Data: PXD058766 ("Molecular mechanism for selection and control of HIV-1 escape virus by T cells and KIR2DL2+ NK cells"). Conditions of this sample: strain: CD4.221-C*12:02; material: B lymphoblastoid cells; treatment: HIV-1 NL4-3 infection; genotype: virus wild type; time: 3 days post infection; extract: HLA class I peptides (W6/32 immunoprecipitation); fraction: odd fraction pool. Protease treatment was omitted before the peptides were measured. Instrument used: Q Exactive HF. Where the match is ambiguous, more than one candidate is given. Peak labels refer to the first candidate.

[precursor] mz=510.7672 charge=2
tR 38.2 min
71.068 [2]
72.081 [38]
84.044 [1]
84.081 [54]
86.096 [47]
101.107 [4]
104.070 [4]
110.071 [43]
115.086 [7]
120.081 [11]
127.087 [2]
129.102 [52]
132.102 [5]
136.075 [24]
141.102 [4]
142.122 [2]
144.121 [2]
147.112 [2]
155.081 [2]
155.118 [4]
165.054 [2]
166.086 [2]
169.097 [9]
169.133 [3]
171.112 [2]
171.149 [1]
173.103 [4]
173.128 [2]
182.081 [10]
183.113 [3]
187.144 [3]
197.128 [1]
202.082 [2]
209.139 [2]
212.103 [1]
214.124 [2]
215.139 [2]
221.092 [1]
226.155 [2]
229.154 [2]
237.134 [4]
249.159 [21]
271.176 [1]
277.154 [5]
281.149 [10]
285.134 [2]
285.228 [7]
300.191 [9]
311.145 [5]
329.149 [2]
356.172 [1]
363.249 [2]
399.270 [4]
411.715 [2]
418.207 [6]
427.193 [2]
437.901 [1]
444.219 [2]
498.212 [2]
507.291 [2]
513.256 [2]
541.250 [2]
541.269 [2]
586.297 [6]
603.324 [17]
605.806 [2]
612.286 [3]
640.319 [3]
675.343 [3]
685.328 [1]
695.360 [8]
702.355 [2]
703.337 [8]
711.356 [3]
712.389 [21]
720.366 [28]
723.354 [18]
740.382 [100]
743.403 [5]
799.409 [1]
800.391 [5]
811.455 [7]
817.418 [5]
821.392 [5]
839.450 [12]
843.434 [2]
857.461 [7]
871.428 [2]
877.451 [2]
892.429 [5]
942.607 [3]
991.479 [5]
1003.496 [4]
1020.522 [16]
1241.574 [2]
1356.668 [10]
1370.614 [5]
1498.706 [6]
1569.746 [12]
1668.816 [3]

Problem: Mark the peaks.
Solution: 72.081 [imm(V)], 84.081 [imm(K-NH3)], 101.107 [a1+], 110.071 [imm(H)], 120.081 [imm(F)], 136.075 [imm(Y)], 182.081 [y1+], 183.113 [b2-NH3+], 271.176 [b3+], 281.149 [y2+], 356.172 [internal AFH], 411.715 [b8-NH3++], 418.207 [y3+], 586.297 [b6-NH3+], 603.324 [b6+], 712.389 [a7+], 723.354 [b7-NH3+], 740.382 [b7+], 811.455 [a8+], 821.392 [y7+], 839.450 [b8+], 892.429 [y8+], 1020.522 [precursor+]

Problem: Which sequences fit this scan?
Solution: KAANAFHVY, 0.99